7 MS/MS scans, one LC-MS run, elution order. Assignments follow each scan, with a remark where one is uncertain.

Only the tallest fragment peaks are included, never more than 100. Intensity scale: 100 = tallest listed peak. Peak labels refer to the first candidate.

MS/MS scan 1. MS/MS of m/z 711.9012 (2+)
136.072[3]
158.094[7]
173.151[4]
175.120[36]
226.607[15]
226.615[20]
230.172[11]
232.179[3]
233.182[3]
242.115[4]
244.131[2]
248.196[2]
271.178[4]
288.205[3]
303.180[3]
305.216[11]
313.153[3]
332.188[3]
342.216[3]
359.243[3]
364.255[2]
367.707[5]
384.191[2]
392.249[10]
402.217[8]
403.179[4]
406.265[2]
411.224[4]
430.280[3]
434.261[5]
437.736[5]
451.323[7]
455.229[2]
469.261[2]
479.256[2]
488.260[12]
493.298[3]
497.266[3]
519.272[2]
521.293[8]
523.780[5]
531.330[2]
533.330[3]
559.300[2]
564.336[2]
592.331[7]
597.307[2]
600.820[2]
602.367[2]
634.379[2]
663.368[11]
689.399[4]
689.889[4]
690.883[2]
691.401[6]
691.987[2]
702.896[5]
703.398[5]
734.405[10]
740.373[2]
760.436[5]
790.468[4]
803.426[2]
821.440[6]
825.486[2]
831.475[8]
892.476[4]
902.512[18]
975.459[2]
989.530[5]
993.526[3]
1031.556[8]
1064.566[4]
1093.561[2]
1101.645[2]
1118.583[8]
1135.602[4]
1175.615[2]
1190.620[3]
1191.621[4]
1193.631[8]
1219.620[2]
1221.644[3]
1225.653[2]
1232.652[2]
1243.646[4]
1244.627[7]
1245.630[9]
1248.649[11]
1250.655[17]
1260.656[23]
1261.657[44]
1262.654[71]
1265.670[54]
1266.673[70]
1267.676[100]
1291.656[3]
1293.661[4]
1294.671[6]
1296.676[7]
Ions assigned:
175.120,y1 +R
288.205,y2 +L
359.243,y3 +A
430.280,y4 +A
531.330,y5 +T
602.367,y6 +A
689.399,y7 +S
760.436,y8 +A
831.475,y9 +A
902.512,y10 +A
1031.556,y11 +E
392.249,b1 +(tmtpro)-S
521.293,b2 +E
592.331,b3 +A
663.368,b4 +A
734.405,b5 +A
821.440,b6 +S
892.476,b7 +A
993.526,b8 +T
1064.566,b9 +A
1135.602,b10 +A
158.094,y1-NH3
271.178,y2-NH3
342.216,y3-NH3
803.426,b6-H2O
364.255,a1
493.298,a2
564.336,a3
702.896,parent-H2O++
244.131,ATA internal
305.216,tag ion
703.398,parent-H2O++ M+1
Best candidate: (tmtpro)-SEAAASATAALR 0.99
Bonds covered: 11 of 11

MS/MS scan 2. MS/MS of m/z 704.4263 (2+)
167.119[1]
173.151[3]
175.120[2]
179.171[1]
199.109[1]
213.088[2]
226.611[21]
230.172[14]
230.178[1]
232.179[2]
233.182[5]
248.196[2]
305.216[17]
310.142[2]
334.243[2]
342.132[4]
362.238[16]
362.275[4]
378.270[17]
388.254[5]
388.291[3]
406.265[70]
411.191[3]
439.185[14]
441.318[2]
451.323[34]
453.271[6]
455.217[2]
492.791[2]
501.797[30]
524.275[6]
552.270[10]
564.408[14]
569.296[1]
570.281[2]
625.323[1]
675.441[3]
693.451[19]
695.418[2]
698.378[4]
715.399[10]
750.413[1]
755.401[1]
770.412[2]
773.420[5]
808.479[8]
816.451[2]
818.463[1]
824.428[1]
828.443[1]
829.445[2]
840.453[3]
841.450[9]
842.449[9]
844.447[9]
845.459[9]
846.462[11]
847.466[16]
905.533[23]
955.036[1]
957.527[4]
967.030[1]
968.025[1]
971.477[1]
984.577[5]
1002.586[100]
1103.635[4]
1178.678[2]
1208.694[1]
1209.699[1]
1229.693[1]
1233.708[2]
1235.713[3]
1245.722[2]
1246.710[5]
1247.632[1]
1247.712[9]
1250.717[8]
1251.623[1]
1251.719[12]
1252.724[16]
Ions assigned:
451.323,y1 +K(tmtpro)
564.408,y2 +I
693.451,y3 +E
808.479,y4 +D
905.533,y5 +P
453.271,y5++
1002.586,y6 +P
501.797,y6++
406.265,b1 +(tmtpro)-T
715.399,b4 +PPD
844.447,b5 +E
957.527,b6 +I
675.441,y3-H2O
984.577,y6-H2O
492.791,y6-H2O++
378.270,a1
816.451,a5
695.418,parent-H2O++
213.088,PD internal
310.142,PPD internal
342.132,PDE internal
439.185,PPDE internal
455.217,PDEI internal
552.270,PPDEI internal
305.216,tag ion
Best candidate: (tmtpro)-TPPDEIK(tmtpro) 0.99
Bonds covered: 6 of 6

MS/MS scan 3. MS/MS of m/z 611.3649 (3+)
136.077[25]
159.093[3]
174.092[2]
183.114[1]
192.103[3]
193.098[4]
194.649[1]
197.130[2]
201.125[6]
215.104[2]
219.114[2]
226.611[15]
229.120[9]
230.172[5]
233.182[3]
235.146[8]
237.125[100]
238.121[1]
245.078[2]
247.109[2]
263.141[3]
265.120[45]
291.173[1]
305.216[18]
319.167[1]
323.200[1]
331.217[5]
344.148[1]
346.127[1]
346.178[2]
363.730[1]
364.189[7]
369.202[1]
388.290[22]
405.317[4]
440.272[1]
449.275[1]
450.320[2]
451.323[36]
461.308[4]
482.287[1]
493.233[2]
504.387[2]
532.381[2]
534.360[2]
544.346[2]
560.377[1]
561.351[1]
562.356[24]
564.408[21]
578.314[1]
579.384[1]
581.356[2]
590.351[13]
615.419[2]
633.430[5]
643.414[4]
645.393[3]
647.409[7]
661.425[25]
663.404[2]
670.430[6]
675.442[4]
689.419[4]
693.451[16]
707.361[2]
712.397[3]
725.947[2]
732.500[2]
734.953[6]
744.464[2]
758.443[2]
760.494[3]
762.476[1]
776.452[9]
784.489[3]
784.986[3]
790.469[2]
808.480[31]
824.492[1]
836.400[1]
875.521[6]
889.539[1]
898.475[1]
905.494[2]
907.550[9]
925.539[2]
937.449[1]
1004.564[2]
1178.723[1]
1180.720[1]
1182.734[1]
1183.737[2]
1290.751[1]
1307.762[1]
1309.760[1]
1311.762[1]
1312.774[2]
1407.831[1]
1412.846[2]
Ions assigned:
451.323,y1 +K(tmtpro)
461.308,b1 +(tmtpro)-R
562.356,b2 +T
661.425,b3 +V
331.217,b3++
824.492,b4 +Y
544.346,b2-H2O
643.414,b3-H2O
534.360,a2
633.430,a3
136.077,immonium Y
Best candidate: (tmtpro)-RTVYQMALNK(tmtpro) 0.80

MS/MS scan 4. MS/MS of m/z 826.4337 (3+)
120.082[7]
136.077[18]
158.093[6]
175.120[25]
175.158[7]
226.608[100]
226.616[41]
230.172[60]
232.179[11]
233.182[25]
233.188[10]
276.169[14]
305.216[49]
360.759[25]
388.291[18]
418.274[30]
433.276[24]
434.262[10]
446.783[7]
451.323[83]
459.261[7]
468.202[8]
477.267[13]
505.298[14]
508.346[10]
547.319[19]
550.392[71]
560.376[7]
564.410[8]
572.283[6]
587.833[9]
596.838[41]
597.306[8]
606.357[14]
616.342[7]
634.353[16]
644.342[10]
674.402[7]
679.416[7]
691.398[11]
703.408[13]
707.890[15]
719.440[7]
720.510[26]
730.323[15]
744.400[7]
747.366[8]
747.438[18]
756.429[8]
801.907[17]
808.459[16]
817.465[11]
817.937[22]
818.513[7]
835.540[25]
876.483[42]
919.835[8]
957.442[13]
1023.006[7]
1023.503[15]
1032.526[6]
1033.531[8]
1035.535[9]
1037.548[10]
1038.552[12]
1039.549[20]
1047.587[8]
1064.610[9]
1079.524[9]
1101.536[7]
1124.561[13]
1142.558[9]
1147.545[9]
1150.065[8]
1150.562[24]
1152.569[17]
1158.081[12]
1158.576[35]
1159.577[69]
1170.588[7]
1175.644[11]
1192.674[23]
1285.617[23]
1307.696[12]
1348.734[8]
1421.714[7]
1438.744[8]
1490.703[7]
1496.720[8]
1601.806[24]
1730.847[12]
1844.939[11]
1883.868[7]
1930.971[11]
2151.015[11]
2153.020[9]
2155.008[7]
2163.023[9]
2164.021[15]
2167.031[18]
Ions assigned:
451.323,y1 +K(tmtpro)
564.410,y2 +L
720.510,y3 +R
360.759,y3++
835.540,y4 +D
418.274,y4++
1064.610,y6 +ND
1192.674,y7 +Q
596.838,y7++
1307.696,y8 +D
1438.744,y9 +M
1601.806,y10 +Y
1730.847,y11 +E
1930.971,y13 +SL
1023.006,y14++ +N
433.276,b1 +(tmtpro)-Q
547.319,b2 +N
634.353,b3 +S
747.438,b4 +L
876.483,b5 +E
1039.549,b6 +Y
1170.588,b7 +M
1285.617,b8 +D
957.442,b13++
818.513,y4-NH3
1047.587,y6-NH3
1175.644,y7-NH3
587.833,y7-H2O++
1421.714,y9-NH3
616.342,b3-H2O
1152.569,b7-H2O
606.357,a3
719.440,a4
136.077,immonium Y
305.216,tag ion
1023.503,y14++ M+1
Best candidate: (tmtpro)-QNSLEYMDQNDDRLK(tmtpro) 0.99
Bonds covered: 13 of 14

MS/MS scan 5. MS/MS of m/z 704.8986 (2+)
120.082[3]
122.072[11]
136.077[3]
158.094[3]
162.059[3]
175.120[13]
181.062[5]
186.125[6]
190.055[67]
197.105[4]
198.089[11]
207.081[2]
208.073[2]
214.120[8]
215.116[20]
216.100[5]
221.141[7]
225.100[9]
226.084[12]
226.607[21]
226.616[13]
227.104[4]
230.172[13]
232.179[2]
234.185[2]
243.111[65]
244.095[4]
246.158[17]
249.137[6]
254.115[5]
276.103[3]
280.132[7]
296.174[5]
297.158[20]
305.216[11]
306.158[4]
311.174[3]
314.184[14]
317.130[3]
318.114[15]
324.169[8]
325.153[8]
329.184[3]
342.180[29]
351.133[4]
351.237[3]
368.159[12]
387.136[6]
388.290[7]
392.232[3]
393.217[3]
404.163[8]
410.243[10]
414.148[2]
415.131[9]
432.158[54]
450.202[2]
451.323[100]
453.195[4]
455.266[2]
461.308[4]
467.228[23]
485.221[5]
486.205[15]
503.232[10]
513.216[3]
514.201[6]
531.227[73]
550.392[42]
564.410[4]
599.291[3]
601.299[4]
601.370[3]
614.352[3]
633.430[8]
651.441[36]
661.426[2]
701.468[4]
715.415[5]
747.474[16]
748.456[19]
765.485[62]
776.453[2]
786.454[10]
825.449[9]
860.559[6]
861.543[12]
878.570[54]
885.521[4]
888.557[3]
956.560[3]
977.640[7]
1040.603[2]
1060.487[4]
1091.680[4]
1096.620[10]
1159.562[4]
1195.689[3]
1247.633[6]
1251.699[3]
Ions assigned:
451.323,y1 +K(tmtpro)
550.392,y2 +V
651.441,y3 +T
765.485,y4 +N
878.570,y5 +I
977.640,y6 +V
1091.680,y7 +N
190.055,b1 +(ac)-M(ox)
318.114,b2 +Q
432.158,b3 +N
531.227,b4 +V
633.430,y3-H2O
747.474,y4-H2O
748.456,y4-NH3
860.559,y5-H2O
861.543,y5-NH3
601.370,y8-H2O++
254.115,b2-CH4SO
368.159,b3-CH4SO
414.148,b3-H2O
415.131,b3-NH3
467.228,b4-CH4SO
513.216,b4-H2O
514.201,b4-NH3
162.059,a1
404.163,a3
503.232,a4
186.125,NV-CO internal
198.089,NT-H2O internal
214.120,NV internal
215.116,QN-CO internal
216.100,NT internal
243.111,QN internal
311.174,INT-H2O internal
329.184,INT internal
342.180,QNV internal
455.266,QNVI internal
305.216,tag ion
Best candidate: (ac)-M(ox)QNVINTVK(tmtpro) 0.99
Bonds covered: 8 of 8

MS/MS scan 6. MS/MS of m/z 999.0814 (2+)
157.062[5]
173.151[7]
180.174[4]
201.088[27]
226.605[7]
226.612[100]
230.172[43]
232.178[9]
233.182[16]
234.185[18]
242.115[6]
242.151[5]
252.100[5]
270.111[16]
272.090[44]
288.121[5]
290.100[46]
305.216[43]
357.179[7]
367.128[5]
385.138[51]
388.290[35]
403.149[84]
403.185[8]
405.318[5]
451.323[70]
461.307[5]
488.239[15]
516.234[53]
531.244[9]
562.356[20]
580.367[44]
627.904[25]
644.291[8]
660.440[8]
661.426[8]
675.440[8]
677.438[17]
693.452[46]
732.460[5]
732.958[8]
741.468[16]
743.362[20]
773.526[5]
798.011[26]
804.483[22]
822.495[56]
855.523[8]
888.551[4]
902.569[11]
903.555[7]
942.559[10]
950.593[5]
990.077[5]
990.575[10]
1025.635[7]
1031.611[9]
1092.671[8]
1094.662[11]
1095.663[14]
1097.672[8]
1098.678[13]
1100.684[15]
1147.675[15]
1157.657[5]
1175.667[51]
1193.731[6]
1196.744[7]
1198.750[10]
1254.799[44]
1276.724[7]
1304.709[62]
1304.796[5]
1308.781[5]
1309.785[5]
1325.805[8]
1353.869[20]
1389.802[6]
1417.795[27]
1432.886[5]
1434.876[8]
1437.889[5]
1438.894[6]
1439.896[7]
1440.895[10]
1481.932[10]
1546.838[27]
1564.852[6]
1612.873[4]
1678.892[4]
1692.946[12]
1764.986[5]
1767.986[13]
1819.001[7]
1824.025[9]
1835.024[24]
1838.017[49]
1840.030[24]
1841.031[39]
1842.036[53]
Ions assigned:
451.323,y1 +K(tmtpro)
580.367,y2 +E
693.452,y3 +L
822.495,y4 +E
1254.799,y5 +K(tmtpro)
1353.869,y6 +V
677.438,y6++
1481.932,y7 +Q
741.468,y7++
798.011,y8++ +I
855.523,y9++ +D
942.559,y11++ +SS
201.088,b2 +(ac)-AS
288.121,b3 +S
403.149,b4 +D
516.234,b5 +I
644.291,b6 +Q
743.362,b7 +V
1175.667,b8 +K(tmtpro)
1304.709,b9 +E
1417.795,b10 +L
1546.838,b11 +E
562.356,y2-H2O
675.440,y3-H2O
804.483,y4-H2O
732.460,y7-H2O++
732.958,y7-NH3++
270.111,b3-H2O
385.138,b4-H2O
1157.657,b8-H2O
488.239,a5
1147.675,a8
1276.724,a9
1389.802,a10
990.077,parent-H2O++
990.575,parent-NH3++
242.151,IQ internal
272.090,SSD-H2O internal
290.100,SSD internal
357.179,DIQ internal
403.185,SSDI internal
660.440,QVK(tmtpro) internal
661.426,VK(tmtpro)E internal
773.526,IQVK(tmtpro) internal
305.216,tag ion
Best candidate: (ac)-ASSDIQVK(tmtpro)ELEK(tmtpro) 0.99
Bonds covered: 11 of 11

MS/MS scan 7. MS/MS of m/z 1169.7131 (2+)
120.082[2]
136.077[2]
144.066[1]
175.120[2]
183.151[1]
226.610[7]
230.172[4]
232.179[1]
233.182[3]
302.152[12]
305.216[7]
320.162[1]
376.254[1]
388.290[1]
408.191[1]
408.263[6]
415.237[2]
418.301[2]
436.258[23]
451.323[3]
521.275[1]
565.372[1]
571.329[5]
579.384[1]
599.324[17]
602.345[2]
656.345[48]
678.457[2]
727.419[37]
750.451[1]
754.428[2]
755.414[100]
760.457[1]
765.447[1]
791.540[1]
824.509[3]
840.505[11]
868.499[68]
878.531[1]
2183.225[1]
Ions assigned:
451.323,y1 +K(tmtpro)
579.384,y2 +Q
765.447,y4 +AD
878.531,y5 +L
418.301,b1 +(tmtpro)-I
565.372,b2 +F
678.457,b3 +L
791.540,b4 +L
120.082,immonium F
305.216,tag ion
Best candidate: (tmtpro)-IFLLTNNNLLLADQK(tmtpro) 0.90
Bonds covered: 8 of 14

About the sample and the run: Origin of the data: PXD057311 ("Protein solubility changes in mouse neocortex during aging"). Source species: Mus musculus. Experimental condition: run type: fraction series; material: neocortex; fraction: basic pH fraction 54. Digestion of the proteins employed trypsin. These are HCD spectra acquired on Orbitrap Exploris 480.